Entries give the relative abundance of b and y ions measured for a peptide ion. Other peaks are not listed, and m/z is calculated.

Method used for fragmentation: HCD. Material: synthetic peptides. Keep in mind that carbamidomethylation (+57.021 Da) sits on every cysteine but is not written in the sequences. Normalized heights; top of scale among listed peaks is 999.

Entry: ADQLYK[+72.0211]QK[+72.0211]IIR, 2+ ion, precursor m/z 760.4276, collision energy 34
175.119	251	y1
187.071	125	b2
288.203	170	y2
315.130	405	b3
401.287	122	y3
428.214	106	b4
465.293	17	y6(2+)
546.824	31	y7(2+)
591.277	34	b5
601.403	169	y4
603.366	5	y8(2+)
729.462	428	y5
791.393	21	b6
919.452	11	b7
929.578	670	y6
1092.641	999	y7
1119.568	11	b8
1205.725	344	y8
1333.784	21	y9

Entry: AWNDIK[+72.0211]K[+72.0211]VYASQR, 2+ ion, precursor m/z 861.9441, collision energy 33
175.119	170	y1
258.124	486	b2
303.178	76	y2
372.167	78	b3
390.210	273	y3
461.247	360	y4
462.251	70	y7(2+)
487.194	290	b4
562.309	32	y8(2+)
600.278	53	b5
624.310	699	y5
723.378	555	y6
800.394	49	b6
826.426	5	y12(2+)
923.495	764	y7
1000.510	17	b7
1099.578	9	b8
1123.611	999	y8
1236.695	262	y9
1351.722	292	y10
1465.765	289	y11

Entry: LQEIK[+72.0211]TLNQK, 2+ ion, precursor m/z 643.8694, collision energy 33
147.113	204	y1
242.150	747	b2
275.171	94	y2
371.193	525	b3
389.214	409	y3
402.235	40	y6(2+)
458.777	40	y7(2+)
484.277	64	b4
502.298	245	y4
587.327	17	y9(2+)
603.346	597	y5
684.393	22	b5
785.440	52	b6
803.462	718	y6
898.524	26	b7
916.546	431	y7
1045.589	999	y8
1173.647	33	y9

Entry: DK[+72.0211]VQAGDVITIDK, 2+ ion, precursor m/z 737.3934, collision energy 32
147.113	90	y1
262.140	180	y2
316.150	999	b2
375.224	72	y3
415.219	332	b3
476.271	267	y4
530.288	17	y10(2+)
543.277	37	b4
579.822	3	y11(2+)
589.356	88	y5
614.314	58	b5
671.336	8	b6
688.424	75	y6
786.363	17	b7
803.451	33	y7
860.472	226	y8
885.431	4	b8
931.509	317	y9
998.515	7	b9
1059.568	222	y10
1158.636	208	y11

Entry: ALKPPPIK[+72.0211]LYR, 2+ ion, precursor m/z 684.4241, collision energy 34
175.119	88	y1
185.128	16	b2
313.223	11	b3
338.182	9	y2
410.276	37	b4
431.263	99	y6(2+)
451.266	12	y3
479.790	389	y7(2+)
528.316	381	y8(2+)
592.364	37	y9(2+)
651.382	22	y4
764.466	16	y5
861.519	211	y6
958.572	342	y7
1055.625	999	y8
1183.720	24	y9

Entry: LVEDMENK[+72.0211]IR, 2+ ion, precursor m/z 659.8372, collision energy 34
175.119	210	y1
213.160	239	b2
288.203	82	y2
342.202	17	b3
366.206	6	y5(2+)
431.726	10	y6(2+)
457.229	32	b4
488.319	53	y3
602.362	210	y4
731.405	222	y5
862.445	321	y6
977.472	411	y7
1106.515	999	y8
1205.583	96	y9

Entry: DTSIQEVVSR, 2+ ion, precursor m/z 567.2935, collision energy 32
175.119	999	y1
217.082	240	b2
262.151	486	y2
304.114	244	b3
359.198	75	y6(2+)
361.219	86	y3
415.740	56	y7(2+)
417.198	178	b4
459.256	29	y8(2+)
460.288	141	y4
545.257	132	b5
589.330	160	y5
717.389	637	y6
830.473	187	y7
917.505	251	y8

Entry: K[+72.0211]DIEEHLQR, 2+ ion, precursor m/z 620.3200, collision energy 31
175.119	566	y1
277.164	58	y4(2+)
303.178	463	y2
316.150	999	b2
341.685	65	y5(2+)
406.206	33	y6(2+)
416.262	348	y3
429.234	464	b3
462.749	332	y7(2+)
520.262	155	y8(2+)
553.320	536	y4
558.277	137	b4
682.363	560	y5
687.320	112	b5
811.406	773	y6
824.378	144	b6
924.490	487	y7
1039.517	441	y8
1065.521	57	b8

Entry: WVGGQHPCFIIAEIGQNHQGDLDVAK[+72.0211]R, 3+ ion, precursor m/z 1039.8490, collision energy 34
175.119	816	y1
286.155	192	b2
375.235	206	y2
446.272	288	y3
528.257	155	b5
545.341	836	y4
605.812	350	y10(2+)
660.367	245	y5
665.315	811	b6
755.374	242	y13(2+)
773.452	673	y6
811.916	164	y14(2+)
945.500	999	y8
1073.559	544	y9
1210.617	320	y10
1324.660	329	y11
1509.740	540	y13
1622.824	124	y14
1665.821	178	b15
1751.867	186	y15

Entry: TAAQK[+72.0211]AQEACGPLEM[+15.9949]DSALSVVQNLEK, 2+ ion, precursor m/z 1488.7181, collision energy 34
173.092	538	b2
372.188	467	b4
389.239	431	y3
503.282	528	y4
572.304	626	b5
631.341	950	y5
643.341	518	b6
730.409	999	y6
829.478	433	y7
900.442	436	b8
916.510	990	y8
1029.594	343	y9
1100.631	390	y10
1302.690	370	y12